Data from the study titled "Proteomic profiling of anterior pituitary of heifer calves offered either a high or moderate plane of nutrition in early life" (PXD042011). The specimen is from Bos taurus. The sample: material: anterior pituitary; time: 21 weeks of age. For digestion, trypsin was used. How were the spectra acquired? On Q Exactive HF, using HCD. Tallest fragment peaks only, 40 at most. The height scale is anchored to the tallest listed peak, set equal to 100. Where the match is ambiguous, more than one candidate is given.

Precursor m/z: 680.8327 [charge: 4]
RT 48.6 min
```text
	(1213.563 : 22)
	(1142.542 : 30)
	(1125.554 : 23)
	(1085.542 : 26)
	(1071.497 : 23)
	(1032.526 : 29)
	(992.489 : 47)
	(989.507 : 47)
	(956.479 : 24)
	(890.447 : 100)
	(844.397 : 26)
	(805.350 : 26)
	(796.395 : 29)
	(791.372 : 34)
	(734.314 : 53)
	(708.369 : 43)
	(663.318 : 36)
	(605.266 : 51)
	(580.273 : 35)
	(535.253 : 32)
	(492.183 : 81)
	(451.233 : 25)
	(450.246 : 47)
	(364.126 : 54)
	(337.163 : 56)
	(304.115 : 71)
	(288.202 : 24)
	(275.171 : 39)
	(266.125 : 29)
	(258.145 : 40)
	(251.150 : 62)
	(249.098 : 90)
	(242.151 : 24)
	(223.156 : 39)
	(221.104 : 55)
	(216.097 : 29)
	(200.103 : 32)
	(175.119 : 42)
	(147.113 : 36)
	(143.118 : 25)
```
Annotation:
147.11  y1
275.17  y2
535.25  y4
663.32  y5
791.37  y6
890.45  y7
989.51  y8
249.10  b2
364.13  b3
492.18  b4
605.27  b5
734.31  b6
805.35  b7
258.15  y2-NH3
956.48  b16-H2O++
221.10  a2
242.15  internal-QL
266.13  internal-HQ
Peptide: [Gln->pyro-Glu]-QHDQLEAQKLEYHQVVQQMEQK, confident, 99%
PTMs: cyclisation to pyroglutamate on the N-terminus
Molecular formula: C117H182N34O39S
Calculated monoisotopic mass: 2719.3024 Da
Error: -0.3 ppm
Protein: Nucleobindin 2 (NUCB2, F6Q8A8)
Position in protein: 392-413
Neutral mass: 2719.302 Da
Residues whose order the peaks leave open: Q1-H2, Q8-Q14, M19-E20
Apparently also in the isolation window: AQHLHQLAADTFKEFER (3+), giving y1 175.12, b2 200.10, b3 337.16, b4 450.25, y3 451.23, y4 580.27, y5 708.37, b10 1085.54, y9 1142.54